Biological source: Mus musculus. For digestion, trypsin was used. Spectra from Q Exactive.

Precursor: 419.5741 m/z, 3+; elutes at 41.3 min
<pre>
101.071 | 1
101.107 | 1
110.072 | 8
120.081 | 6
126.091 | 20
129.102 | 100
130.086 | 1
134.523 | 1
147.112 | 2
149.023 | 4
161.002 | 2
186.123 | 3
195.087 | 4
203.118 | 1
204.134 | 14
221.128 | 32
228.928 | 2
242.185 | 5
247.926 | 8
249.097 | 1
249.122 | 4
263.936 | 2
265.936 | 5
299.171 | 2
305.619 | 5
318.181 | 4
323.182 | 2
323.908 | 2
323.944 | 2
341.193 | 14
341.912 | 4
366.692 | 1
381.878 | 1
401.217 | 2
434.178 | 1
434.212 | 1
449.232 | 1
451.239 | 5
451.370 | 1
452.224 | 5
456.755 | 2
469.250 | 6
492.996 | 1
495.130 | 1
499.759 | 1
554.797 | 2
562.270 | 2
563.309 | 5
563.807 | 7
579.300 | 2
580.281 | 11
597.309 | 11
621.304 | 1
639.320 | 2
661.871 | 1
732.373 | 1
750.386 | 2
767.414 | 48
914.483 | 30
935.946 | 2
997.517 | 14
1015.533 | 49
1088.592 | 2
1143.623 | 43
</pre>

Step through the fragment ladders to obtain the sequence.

The precursor ion (m/z 419.5741, charge 3+) has a neutral mass of 1255.700 Da.

We read the y series from the C-terminus, starting from water plus a proton (19.018):
y1 147.112: +128.094 = K
y2 204.134: +57.022 = G
y3 341.193: +137.059 = H
y4 469.250: +128.057 = Q
y5 597.309: +128.059 = Q
y ion 767.414: +170.105 = possibly A + V, or G + L/I (order not shown)
y ion 914.483: +147.069 = F
y ion 1015.533: +101.050 = T
y ion 1143.623: +128.090 = K
Remainder from the last y ion to MH+: 113.08 = L/I

Sequence with mass gaps: LKTF(170.105 Da)QQHGK. Mass does not tell L from I, so L stands for either.

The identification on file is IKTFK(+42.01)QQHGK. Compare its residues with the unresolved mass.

170.105 Da is K(+42.01), whose residues add up to 170.106.
Calculated mass 1255.704 Da; observed 1255.700 Da.

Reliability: secure, 99%
Peaks accounted for: imm. Q (101.071) | imm. K (101.107) | imm. H (110.072) | imm. F (120.081) | imm. K(ac)-NH3 (126.091) | y1-H2O (129.102) | y1-NH3 (130.086) | y1 (147.112) | y2-H2O (186.123) | internal HG (195.087) | y2 (204.134) | internal TF-CO (221.128) | b2 (242.185) | internal TF (249.122) | internal K(+42.01)Q (299.171) | internal FK(+42.01) (318.181) | y3-H2O (323.182) | y3 (341.193) | y9+++ (381.878) | y7-NH3++ (449.232) | y4-H2O (451.239) | y4-NH3 (452.224) | y4 (469.250) | y8-NH3++ (499.759) | y9-H2O++ (563.309) | y9-NH3++ (563.807) | y5-NH3 (580.281) | y5 (597.309) | y6-NH3 (750.386) | y6 (767.414) | y7 (914.483) | y8-H2O (997.517) | y8 (1015.533) | y9 (1143.623)